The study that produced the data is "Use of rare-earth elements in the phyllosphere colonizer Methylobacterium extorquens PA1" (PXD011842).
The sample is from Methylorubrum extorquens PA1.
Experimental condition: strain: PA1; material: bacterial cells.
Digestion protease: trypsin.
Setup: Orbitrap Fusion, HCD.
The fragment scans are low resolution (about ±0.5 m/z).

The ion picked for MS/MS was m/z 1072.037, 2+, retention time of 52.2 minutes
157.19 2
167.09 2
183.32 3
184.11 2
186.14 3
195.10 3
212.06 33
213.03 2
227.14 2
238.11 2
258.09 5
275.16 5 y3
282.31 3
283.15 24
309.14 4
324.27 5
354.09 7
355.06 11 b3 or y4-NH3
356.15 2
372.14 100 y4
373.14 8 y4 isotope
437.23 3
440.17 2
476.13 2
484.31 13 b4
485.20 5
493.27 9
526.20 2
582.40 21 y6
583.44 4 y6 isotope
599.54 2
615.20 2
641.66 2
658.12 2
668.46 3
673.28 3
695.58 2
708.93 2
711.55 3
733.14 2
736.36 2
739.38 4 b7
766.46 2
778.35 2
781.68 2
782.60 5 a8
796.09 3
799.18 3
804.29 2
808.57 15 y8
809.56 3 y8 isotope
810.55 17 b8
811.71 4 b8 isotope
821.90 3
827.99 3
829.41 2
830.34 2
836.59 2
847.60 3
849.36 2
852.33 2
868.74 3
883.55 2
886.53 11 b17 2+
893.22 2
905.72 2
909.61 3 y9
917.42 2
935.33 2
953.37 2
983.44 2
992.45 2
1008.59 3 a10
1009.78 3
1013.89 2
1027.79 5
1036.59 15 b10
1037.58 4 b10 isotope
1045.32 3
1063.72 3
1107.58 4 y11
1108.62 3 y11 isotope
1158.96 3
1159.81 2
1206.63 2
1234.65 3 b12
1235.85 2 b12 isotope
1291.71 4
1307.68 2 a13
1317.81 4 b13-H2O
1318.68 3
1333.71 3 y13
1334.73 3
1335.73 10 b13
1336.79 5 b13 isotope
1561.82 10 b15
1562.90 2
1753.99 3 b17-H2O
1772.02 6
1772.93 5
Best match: RTPEPGTAPEPTTPEPLPNAA
Estimated confidence: 99%
Chemical formula: C93H147N25O33; Explained intensity: 54%; Bond coverage: 9 of 20; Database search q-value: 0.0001; Source protein: Acetyl-coenzyme A carboxylase carboxyl transferase subunit beta (accD, A9VWE8); Organism: Methylorubrum extorquens